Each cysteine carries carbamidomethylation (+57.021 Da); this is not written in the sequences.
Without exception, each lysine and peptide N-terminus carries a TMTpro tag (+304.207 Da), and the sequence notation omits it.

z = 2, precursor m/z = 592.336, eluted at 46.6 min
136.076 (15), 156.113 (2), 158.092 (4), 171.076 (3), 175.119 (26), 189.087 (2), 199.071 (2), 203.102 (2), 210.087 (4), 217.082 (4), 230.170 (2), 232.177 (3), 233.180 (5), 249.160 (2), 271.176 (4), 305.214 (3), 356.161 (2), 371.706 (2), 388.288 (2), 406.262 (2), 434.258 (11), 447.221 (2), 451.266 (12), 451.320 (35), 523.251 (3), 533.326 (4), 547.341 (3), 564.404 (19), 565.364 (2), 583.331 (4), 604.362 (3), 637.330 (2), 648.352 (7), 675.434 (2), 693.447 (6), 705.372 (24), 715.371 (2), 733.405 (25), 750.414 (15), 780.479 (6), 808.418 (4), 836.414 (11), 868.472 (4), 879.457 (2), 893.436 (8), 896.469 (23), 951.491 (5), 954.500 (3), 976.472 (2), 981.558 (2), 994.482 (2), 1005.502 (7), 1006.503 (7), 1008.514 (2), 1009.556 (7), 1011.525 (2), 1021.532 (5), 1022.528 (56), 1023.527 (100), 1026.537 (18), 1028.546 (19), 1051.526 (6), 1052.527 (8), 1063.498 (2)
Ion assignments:
175.12 y1
451.27 y3
637.33 y5
750.41 y6
434.26 b1
547.34 b2
604.36 b3
733.41 b4
896.47 b5
1009.56 b6
158.09 y1-NH3
271.18 y2-NH3
406.26 a1
868.47 a5
981.56 a6
583.33 precursor-H2O²⁺
136.08 imm(Y)
305.21 cleaved tag
Suggested sequence: ELGEYIR [secure, 98%]
PTMs: only the fixed ones
Molecular formula: C47[13C]7H87N11[15N]2O16
Bond coverage: 6 of 6
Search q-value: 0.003
From protein: Cytoplasmic dynein 1 heavy chain 1 (Dync1h1, Q9JHU4)
Location: 2511-2517
Species: Mus musculus
Neutral mass: 1182.657 Da
Specificity: one end was not made by the enzyme

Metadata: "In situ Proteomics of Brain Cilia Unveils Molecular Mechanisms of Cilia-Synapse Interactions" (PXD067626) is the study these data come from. The sample analysed here came from Mus musculus. Recorded for this sample: extract: streptavidin-enriched biotinylated proteins; fraction: fraction 3. Cleaved with trypsin. Frag. method: HCD.